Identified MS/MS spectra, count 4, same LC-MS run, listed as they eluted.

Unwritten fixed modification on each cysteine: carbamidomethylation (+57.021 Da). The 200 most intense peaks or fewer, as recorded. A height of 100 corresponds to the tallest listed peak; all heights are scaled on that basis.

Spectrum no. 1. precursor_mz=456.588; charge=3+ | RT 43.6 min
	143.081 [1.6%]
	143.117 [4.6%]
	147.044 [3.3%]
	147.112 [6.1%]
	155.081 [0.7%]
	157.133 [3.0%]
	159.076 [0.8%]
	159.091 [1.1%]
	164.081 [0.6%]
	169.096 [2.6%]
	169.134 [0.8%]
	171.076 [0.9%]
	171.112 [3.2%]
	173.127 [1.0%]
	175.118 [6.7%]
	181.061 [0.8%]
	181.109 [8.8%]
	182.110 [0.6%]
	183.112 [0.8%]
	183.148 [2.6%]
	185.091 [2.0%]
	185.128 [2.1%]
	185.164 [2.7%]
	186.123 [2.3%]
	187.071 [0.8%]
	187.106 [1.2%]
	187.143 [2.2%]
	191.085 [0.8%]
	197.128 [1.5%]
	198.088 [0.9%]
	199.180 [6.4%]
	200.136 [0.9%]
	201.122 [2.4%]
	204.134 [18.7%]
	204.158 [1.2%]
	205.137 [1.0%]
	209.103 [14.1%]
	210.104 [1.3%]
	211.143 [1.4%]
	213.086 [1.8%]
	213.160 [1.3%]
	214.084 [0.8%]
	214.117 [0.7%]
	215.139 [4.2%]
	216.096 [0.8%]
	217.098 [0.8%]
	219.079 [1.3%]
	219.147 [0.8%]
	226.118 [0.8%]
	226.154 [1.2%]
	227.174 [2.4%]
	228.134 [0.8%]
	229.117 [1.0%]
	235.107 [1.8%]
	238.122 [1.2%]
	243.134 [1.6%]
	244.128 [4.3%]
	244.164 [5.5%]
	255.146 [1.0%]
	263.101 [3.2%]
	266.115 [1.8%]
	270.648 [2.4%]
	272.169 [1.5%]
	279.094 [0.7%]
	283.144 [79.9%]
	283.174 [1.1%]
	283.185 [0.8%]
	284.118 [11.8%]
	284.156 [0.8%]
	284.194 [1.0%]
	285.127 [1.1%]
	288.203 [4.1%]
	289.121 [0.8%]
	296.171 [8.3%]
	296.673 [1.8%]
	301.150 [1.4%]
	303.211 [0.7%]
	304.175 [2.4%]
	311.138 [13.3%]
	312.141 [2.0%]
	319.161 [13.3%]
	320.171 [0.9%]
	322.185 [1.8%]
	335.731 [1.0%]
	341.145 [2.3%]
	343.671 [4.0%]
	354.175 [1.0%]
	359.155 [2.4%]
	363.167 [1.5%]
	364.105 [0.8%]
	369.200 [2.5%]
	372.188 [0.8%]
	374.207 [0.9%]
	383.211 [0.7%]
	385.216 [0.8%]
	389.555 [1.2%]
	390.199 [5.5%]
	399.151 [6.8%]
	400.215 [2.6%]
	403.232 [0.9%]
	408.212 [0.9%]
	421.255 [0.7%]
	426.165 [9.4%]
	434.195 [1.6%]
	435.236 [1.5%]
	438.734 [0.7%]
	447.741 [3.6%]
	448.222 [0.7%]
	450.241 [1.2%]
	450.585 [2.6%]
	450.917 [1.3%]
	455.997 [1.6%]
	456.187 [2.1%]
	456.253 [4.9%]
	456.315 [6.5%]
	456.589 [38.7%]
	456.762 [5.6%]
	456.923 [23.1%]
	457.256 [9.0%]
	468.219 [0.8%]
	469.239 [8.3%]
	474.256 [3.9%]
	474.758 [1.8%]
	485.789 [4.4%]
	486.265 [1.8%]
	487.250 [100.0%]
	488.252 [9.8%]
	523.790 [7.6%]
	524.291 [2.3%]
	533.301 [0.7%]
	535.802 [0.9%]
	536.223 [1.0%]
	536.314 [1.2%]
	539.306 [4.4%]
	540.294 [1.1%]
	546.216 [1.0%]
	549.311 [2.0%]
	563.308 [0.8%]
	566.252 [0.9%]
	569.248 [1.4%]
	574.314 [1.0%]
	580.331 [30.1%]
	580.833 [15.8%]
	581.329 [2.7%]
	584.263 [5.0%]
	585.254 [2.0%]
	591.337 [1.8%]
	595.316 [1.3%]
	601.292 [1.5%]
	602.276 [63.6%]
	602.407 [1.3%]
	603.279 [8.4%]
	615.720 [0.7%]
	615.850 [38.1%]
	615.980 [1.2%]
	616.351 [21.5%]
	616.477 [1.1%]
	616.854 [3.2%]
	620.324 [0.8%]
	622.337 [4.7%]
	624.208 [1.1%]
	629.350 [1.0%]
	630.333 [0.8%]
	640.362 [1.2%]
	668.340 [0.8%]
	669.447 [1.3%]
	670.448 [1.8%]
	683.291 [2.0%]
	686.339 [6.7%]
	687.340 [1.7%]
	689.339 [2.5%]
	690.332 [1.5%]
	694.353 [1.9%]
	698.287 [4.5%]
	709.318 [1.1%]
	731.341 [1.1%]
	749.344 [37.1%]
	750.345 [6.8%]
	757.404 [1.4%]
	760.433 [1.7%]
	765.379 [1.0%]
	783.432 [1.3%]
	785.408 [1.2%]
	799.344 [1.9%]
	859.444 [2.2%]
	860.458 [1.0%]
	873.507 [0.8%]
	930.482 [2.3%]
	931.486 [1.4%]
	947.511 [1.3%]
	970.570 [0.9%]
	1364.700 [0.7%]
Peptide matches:
1. HALVAGIDRYPR (99%)
Theoretical neutral mass: 1366.7470 Da | Share of listed intensity explained: 29% | Cleavages seen: 10 of 11 | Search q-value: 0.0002 | Precursor neutral mass: 1366.742 Da
Ion assignments:
- y1+, 175.118
- a2+, 181.109
- a2+ isotope, 182.110
- b2+, 209.103
- b2+ isotope, 210.104
- VAG internal, 228.134
- y2-NH3+, 255.146
- y2+, 272.169
- ALV internal, 284.194
- y4++, 296.171
- y4++ isotope, 296.673
- b3-H2O+, 304.175
- b3+, 322.185
- IDR internal, 385.216
- b4+, 421.255
- y3+, 435.236
- y7++, 438.734
- precursor-H2O+++, 450.585
- precursor-H2O+++ isotope, 450.917
- precursor+++, 456.589
- precursor+++ isotope, 456.923
- precursor+++ 2nd isotope, 457.256
- y8++, 474.256
- y8++ isotope, 474.758
- y9++, 523.790
- y9++ isotope, 524.291
- b6+, 549.311
- y4-NH3+, 574.314
- y10++, 580.331
- y10++ isotope, 580.833
- y4+, 591.337
- y11++, 615.850
- y11++ isotope, 616.351
- y11++ 2nd isotope, 616.854
- y5-NH3+, 689.339
- y7-NH3+, 859.444
- y8-NH3+, 930.482
- y8-NH3+ isotope, 931.486
- y8+, 947.511

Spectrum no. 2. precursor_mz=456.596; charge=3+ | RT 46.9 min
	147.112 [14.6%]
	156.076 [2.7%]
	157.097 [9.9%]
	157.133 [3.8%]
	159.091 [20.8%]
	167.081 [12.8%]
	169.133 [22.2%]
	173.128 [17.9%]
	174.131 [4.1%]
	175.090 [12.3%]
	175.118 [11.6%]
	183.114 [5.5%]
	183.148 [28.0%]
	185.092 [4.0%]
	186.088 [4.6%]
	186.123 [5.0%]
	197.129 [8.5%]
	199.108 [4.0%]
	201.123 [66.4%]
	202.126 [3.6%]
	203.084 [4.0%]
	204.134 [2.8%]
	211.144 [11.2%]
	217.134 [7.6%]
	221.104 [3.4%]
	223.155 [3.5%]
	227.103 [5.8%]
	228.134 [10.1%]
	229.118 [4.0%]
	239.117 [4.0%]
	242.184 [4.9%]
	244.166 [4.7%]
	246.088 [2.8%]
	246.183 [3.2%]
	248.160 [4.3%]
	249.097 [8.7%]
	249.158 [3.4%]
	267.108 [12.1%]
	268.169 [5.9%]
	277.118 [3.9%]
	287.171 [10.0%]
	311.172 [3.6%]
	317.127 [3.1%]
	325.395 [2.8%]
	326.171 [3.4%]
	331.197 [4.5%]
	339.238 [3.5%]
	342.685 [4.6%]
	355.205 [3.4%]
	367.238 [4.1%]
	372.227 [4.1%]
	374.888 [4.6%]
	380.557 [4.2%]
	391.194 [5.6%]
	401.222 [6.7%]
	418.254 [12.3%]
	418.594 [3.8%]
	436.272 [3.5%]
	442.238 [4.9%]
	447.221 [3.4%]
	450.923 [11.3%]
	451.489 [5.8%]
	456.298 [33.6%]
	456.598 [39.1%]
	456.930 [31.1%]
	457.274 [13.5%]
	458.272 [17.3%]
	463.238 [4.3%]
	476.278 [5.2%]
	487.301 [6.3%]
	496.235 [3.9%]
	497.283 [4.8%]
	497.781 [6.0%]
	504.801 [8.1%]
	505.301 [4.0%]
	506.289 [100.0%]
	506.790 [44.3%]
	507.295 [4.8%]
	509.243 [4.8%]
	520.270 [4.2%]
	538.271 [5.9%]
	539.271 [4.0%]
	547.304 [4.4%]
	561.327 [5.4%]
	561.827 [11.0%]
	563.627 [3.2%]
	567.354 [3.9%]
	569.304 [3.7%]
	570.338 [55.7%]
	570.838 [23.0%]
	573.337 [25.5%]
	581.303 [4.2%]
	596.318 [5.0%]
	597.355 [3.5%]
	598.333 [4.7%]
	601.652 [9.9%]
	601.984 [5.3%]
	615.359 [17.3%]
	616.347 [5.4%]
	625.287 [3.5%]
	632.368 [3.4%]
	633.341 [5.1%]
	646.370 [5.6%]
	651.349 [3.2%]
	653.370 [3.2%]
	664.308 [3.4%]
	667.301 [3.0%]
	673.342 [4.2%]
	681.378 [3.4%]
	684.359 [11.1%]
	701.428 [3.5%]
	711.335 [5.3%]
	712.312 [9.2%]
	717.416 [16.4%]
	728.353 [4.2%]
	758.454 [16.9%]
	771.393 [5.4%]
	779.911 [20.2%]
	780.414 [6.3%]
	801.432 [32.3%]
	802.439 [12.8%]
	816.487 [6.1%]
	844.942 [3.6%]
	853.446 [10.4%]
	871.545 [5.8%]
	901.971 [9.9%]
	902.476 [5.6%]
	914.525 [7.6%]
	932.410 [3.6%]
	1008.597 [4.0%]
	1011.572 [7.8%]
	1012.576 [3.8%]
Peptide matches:
1. DIKPIWQRPSK (99%)
Theoretical neutral mass: 1366.7721 Da | Share of listed intensity explained: 51% | Cleavages seen: 9 of 10 | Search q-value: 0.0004 | Precursor neutral mass: 1366.766 Da
Ion assignments:
- y1+, 147.112
- y3-H2O++, 157.097
- immonium W, 159.091
- PS-H2O internal, 167.081
- PI-CO internal, 183.148
- PS internal, 185.092
- a2+, 201.123
- a2+ isotope, 202.126
- PI internal, 211.144
- b2+, 229.118
- IK internal, 242.184
- y3+, 331.197
- IKP internal, 339.238
- y6++, 401.222
- y10+++, 418.254
- precursor-NH3+++, 450.923
- precursor+++, 456.598
- precursor+++ isotope, 456.930
- y4+, 487.301
- y8-H2O++, 497.283
- y8-NH3++, 497.781
- y8++, 506.289
- y8++ isotope, 506.790
- y8++ 2nd isotope, 507.295
- y9-H2O++, 561.327
- y9-NH3++, 561.827
- b5+, 567.354
- y9++, 570.338
- y9++ isotope, 570.838
- y5-H2O+, 597.355
- y5-NH3+, 598.333
- y5+, 615.359
- PIWQR internal, 681.378
- y6+, 801.432
- y6+ isotope, 802.439
- y7+, 914.525
- y8+, 1011.572
- y8+ isotope, 1012.576

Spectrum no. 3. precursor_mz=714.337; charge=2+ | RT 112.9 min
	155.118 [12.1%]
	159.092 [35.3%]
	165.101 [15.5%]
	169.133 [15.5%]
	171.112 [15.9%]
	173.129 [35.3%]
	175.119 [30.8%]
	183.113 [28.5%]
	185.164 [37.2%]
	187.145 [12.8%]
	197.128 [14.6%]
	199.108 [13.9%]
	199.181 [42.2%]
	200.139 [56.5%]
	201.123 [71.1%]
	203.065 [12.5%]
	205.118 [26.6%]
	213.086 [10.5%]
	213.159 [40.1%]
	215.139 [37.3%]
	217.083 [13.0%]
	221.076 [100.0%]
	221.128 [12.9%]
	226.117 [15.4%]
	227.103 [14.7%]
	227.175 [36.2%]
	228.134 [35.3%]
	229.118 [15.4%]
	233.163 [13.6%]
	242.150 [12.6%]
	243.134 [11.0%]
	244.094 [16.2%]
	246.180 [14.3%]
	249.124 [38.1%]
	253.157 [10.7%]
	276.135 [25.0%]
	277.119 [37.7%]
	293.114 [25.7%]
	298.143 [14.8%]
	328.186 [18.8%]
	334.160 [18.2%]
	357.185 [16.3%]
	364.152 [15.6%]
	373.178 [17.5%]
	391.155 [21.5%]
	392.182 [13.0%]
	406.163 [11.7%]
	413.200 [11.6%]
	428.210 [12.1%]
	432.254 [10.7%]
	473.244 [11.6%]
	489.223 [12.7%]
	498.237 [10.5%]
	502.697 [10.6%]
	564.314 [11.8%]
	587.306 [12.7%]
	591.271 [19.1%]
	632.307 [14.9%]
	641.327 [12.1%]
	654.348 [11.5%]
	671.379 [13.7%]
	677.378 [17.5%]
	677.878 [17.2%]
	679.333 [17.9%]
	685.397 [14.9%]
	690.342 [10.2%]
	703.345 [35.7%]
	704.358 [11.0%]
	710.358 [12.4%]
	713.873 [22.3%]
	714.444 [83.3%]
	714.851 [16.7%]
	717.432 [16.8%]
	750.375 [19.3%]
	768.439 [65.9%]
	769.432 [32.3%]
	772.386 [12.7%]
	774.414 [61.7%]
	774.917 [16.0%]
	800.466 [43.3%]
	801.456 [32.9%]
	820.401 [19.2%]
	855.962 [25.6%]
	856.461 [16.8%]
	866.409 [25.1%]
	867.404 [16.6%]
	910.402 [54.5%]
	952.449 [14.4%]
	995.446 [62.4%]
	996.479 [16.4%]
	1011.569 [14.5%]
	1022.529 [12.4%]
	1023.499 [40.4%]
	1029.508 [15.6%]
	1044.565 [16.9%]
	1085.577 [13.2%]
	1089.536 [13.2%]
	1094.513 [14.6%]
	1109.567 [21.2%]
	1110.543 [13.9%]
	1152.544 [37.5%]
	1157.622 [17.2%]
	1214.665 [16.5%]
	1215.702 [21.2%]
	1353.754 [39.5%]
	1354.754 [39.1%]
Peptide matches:
1. FQDLGAAYEVLSD (99%)
Theoretical neutral mass: 1426.6616 Da | Share of listed intensity explained: 15% | Cleavages seen: 8 of 12 | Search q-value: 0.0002 | Precursor neutral mass: 1426.659 Da
Ion assignments:
- y2-H2O+, 203.065
- y2+, 221.076
- b2+, 276.135
- y3+, 334.160
- b3+, 391.155
- b6+, 632.307
- b7+, 703.345
- b8+, 866.409
- b8+ isotope, 867.404
- b9+, 995.446
- b10+, 1094.513
- y11+, 1152.544

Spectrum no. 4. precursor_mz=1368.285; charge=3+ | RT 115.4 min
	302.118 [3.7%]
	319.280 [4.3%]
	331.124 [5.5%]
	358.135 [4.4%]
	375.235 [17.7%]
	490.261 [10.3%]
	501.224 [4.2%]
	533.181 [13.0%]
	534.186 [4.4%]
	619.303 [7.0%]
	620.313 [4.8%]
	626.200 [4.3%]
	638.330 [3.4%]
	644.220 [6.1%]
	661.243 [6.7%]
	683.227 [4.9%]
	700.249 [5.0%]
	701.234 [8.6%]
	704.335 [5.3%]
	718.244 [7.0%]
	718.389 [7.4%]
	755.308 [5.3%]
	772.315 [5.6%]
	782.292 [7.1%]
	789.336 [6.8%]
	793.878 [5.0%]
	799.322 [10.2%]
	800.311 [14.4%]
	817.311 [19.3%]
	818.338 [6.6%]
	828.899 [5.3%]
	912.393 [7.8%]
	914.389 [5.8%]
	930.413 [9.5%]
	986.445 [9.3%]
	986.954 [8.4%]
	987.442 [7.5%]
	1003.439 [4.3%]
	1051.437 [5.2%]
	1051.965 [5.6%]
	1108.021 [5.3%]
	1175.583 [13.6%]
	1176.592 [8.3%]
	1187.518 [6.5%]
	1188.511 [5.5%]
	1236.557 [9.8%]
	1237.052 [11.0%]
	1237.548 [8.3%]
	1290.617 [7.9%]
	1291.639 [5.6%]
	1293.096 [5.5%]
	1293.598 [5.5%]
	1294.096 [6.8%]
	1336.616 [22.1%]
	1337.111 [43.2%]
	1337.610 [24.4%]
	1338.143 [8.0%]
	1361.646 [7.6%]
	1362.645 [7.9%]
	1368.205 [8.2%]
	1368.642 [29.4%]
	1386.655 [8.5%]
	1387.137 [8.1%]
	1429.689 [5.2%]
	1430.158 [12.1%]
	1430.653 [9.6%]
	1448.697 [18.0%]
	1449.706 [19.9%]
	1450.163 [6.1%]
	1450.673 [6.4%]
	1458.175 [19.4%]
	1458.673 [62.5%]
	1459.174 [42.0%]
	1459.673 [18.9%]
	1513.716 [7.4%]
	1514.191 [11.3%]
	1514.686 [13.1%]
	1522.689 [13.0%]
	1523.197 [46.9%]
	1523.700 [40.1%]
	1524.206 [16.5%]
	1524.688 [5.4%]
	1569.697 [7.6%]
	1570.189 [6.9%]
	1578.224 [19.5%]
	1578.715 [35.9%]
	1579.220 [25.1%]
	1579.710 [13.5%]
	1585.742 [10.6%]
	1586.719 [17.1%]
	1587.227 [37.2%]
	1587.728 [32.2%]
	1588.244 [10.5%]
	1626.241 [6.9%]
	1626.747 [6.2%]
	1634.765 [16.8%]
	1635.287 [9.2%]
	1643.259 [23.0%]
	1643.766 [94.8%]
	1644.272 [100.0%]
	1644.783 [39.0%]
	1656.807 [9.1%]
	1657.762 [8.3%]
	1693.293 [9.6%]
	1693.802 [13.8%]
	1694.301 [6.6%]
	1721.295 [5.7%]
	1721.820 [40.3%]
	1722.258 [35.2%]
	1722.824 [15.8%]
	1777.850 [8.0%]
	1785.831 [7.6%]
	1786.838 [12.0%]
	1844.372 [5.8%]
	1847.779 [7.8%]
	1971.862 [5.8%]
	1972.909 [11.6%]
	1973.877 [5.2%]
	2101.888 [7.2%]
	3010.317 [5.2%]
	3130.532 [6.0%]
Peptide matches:
1. SDTNDQGVLQEGSVSLEELEADEAHSADTQEVVEDSLR as its M+1 isotope (99%)
Theoretical neutral mass: 4100.8418 Da | Share of listed intensity explained: 72% | Cleavages seen: 20 of 37 | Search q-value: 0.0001 | Precursor neutral mass: 4101.833 Da (M+1 peak)
Ion assignments:
- DTN internal, 331.124
- NDQ internal, 358.135
- y3+, 375.235
- y4+, 490.261
- b5+, 533.181
- b5+ isotope, 534.186
- y5+, 619.303
- b6-NH3+, 644.220
- b6+, 661.243
- b7-H2O+, 700.249
- b7-NH3+, 701.234
- b8-H2O+, 799.322
- b8-NH3+, 800.311
- y15++, 828.899
- b9-H2O+, 912.393
- b9+, 930.413
- y18++, 986.445
- y18++ isotope, 986.954
- y10+, 1175.583
- y10+ isotope, 1176.592
- b11+, 1187.518
- b11+ isotope, 1188.511
- y22++, 1236.557
- y22++ isotope, 1237.052
- y22++ 2nd isotope, 1237.548
- y11+, 1290.617
- y23++, 1293.096
- y23++ isotope, 1293.598
- y23++ 2nd isotope, 1294.096
- y24++, 1336.616
- y24++ isotope, 1337.111
- y24++ 2nd isotope, 1337.610
- y12+, 1361.646
- y12+ isotope, 1362.645
- y13+, 1448.697
- y13+ isotope, 1449.706
- y27++, 1458.175
- y27++ isotope, 1458.673
- y27++ 2nd isotope, 1459.174
- y27++ 3rd isotope, 1459.673
- y28-NH3++, 1514.191
- y28-NH3++ isotope, 1514.686
- y28++, 1522.689
- y28++ isotope, 1523.197
- y28++ 2nd isotope, 1523.700
- y28++ 3rd isotope, 1524.206
- b30-H2O++, 1569.697
- b30-H2O++ isotope, 1570.189
- y29-NH3++, 1578.224
- y29-NH3++ isotope, 1578.715
- y29-NH3++ 2nd isotope, 1579.220
- y29-NH3++ 3rd isotope, 1579.710
- y14+, 1585.742
- y29++, 1586.719
- y29++ isotope, 1587.227
- y29++ 2nd isotope, 1587.728
- y29++ 3rd isotope, 1588.244
- y30-NH3++, 1634.765
- y30++, 1643.259
- y30++ isotope, 1643.766
- y30++ 2nd isotope, 1644.272
- y30++ 3rd isotope, 1644.783
- y15+, 1656.807
- y32++, 1721.295
- y16+, 1785.831
- y16+ isotope, 1786.838
- y18+, 1971.862
- b29-H2O+, 3010.317

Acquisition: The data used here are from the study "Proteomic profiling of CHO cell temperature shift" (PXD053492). Sampled organism(s): Cricetulus griseus. Conditions of this sample: strain: CHO-K1 (monoclonal antibody producing); material: cells; medium: SFM-II; treatment: 37 °C (no shift). The protease used was trypsin. Instrument: Orbitrap Eclipse, HCD.